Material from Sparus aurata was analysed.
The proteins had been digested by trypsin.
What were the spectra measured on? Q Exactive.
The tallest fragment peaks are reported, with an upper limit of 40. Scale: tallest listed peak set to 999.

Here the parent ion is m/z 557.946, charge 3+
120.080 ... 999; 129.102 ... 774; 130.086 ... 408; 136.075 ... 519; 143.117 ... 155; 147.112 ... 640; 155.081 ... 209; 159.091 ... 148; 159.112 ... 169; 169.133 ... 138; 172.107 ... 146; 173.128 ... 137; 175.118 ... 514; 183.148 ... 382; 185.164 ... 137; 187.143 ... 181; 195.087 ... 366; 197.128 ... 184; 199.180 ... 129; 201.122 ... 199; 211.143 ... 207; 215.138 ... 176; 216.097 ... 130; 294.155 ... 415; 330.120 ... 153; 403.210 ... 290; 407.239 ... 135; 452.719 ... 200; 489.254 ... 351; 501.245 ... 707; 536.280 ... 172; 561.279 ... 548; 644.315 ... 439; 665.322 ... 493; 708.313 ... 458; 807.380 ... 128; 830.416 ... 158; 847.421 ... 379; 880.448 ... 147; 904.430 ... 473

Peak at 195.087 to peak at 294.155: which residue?
The gap equals 99.068 and corresponds to valine (V), which has a residue mass of 99.068.

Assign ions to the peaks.
mz,ion
175.118,y1+
195.087,b2+
294.155,b3+
403.210,y3+
407.239,b4+
536.280,b5+
561.279,y5+
644.315,y6-CH4SO+
665.322,b6+
708.313,y6+
807.380,y7+
830.416,y8-CH4SO+
847.421,b8-H2O+

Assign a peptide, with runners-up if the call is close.
GHVIEEISVM[Oxidation]GTPMR
Confidence: 0.99